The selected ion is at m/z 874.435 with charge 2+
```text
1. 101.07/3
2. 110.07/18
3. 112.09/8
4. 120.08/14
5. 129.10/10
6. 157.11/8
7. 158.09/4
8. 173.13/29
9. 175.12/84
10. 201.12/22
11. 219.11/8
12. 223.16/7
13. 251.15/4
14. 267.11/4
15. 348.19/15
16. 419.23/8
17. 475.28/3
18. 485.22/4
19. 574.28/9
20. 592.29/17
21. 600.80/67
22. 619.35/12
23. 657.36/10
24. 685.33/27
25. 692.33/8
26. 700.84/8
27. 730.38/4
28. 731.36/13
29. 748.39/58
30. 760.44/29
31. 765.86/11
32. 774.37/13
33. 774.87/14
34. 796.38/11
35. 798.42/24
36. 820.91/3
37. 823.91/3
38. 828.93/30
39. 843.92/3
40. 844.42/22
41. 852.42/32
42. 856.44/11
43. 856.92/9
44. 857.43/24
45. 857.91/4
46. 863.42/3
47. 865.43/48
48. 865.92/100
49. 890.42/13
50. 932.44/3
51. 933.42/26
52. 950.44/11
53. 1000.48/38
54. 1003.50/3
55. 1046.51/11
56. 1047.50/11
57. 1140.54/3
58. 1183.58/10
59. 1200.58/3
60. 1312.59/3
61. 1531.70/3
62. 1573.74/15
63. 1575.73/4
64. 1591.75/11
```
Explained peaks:
110.07,immonium H
112.09,immonium R-NH3
120.08,immonium F
157.11,y1-H2O
158.09,y1-NH3
173.13,a2
175.12,y1
201.12,b2
219.11,int FA
223.16,int HI-CO
251.15,int HI
267.11,int EH
348.19,b3
419.23,b4
485.22,int FAEH
574.28,int EC(cam)KR
592.29,y9-NH3 2+
600.80,y9 2+
619.35,y4
685.33,b6
692.33,y11-NH3 2+
700.84,y11 2+
730.38,y5-H2O
731.36,y5-NH3
748.39,y5
765.86,y12-NH3 2+
774.37,y12 2+
774.87,y12 2+ isotope
798.42,b7
823.91,y13 2+
863.42,y6
865.43,precursor-H2O 2+
865.92,precursor-NH3 2+
932.44,y7-H2O
933.42,y7-NH3
950.44,y7
1000.48,b9
1046.51,y8-NH3
1047.50,y8-NH3 isotope
1183.58,y9-NH3
1200.58,y9
1573.74,b13
Hits:
1. TVFAEHISDEC(cam)KRR (confidence 0.99)
PTMs: carbamidomethylation on C11
Chemical formula: C73H118N24O24S
Theoretical neutral mass: 1746.8472 Da
Share of listed intensity explained: 76%
Stretches of unproven order: C11-R13

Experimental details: The sample was obtained from Homo sapiens. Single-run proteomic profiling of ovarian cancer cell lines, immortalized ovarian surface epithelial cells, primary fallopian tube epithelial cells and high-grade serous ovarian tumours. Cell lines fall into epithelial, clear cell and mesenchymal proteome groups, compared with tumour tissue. Conditions of this sample: material: cell line; strain: IOSE397. Cleavage enzyme: trypsin. Fragmentation by HCD.